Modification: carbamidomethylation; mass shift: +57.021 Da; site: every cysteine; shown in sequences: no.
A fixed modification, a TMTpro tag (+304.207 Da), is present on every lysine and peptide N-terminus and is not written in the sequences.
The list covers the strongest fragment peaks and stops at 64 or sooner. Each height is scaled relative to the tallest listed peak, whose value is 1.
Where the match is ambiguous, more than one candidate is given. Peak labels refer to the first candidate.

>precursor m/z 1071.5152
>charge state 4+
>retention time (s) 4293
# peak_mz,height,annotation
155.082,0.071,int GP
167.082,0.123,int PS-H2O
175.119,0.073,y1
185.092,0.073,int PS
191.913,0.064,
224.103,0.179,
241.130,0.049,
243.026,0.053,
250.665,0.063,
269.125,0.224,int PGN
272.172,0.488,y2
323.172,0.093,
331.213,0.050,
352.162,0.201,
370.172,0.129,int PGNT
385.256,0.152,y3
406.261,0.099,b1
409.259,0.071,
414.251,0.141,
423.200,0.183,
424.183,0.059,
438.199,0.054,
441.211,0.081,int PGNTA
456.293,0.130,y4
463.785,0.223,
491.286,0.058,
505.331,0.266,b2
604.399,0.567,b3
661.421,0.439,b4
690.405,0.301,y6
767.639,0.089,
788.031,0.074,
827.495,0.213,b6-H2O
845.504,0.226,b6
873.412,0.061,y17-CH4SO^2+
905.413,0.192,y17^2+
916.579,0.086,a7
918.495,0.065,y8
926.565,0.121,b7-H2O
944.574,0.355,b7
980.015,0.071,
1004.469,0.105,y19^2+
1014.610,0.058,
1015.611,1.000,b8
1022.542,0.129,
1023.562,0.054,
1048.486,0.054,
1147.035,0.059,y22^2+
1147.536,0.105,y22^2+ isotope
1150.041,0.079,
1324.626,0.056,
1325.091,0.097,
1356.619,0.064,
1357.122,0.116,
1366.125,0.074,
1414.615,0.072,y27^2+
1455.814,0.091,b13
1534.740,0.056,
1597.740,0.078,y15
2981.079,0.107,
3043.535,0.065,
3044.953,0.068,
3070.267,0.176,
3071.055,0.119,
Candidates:
  TVVGPSVAPGNTAPSPSS(+79.97)PTSPTPDGTASSEM(+15.99)NNPHAIPR (0.40)
  TVVGPSVAPGNTAPS(+79.97)PSSPTSPTPDGTASSEM(+15.99)NNPHAIPR (0.35)
  TVVGPSVAPGNTAPSPS(+79.97)SPTSPTPDGTASSEM(+15.99)NNPHAIPR (0.10)
  TVVGPSVAPGNTAPSPSSPTS(+79.97)PTPDGTASSEM(+15.99)NNPHAIPR (0.05)
Protein match: Protein numb homolog (Numb, Q9QZS3); Organism: Mus musculus; Neutral mass: 4282.032 Da

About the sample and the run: The analysed material came from Mus musculus. Protein cleavage by trypsin. Fragment spectra were generated by HCD and measured on Orbitrap Fusion.